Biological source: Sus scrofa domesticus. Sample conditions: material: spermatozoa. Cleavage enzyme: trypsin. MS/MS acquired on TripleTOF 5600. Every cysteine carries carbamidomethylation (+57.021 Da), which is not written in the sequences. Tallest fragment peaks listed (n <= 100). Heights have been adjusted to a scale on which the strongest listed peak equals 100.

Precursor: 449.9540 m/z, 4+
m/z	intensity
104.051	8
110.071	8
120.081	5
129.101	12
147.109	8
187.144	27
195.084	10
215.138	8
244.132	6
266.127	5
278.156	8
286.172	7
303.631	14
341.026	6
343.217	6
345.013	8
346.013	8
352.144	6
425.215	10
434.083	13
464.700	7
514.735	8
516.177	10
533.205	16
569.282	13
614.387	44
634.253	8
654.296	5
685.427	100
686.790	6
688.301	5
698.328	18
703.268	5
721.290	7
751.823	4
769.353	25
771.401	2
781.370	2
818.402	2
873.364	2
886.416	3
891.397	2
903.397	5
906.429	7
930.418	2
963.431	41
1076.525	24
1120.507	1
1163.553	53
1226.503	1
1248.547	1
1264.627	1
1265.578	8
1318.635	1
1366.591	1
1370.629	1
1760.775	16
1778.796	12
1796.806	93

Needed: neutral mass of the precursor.
Applying (m/z − 1.00728) × 4 yields 1795.787 Da.

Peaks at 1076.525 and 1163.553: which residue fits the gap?
Gap of 87.028 observed, consistent with residue mass 87.032 for serine (S).

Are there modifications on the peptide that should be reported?
None to report.

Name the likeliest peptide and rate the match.
CDKETSLGHAEGSFMK (confidence 99%)

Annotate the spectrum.
278.16 [y2 +MK], 425.22 [y3 +F], 569.28 [y5 +GS], 698.33 [y6 +E], 769.35 [y7 +A], 906.43 [y8 +H], 963.43 [y9 +G], 1076.53 [y10 +L], 1163.55 [y11 +S], 1264.63 [y12 +T], 533.21 [b4], 634.25 [b5 +T], 721.29 [b6 +S], 891.40 [b8 +LG], 514.74 [b9(2+) +H], 686.79 [b13(2+)], 129.10 [y1-H2O], 516.18 [b4-NH3], 703.27 [b6-H2O], 352.14 [b6-H2O(2+)], 873.36 [b8-H2O], 751.82 [b14-NH3(2+)], 1796.81 [prec], 266.13 [GHA internal], 104.05 [imm(M)], 110.07 [imm(H)], 120.08 [imm(F)]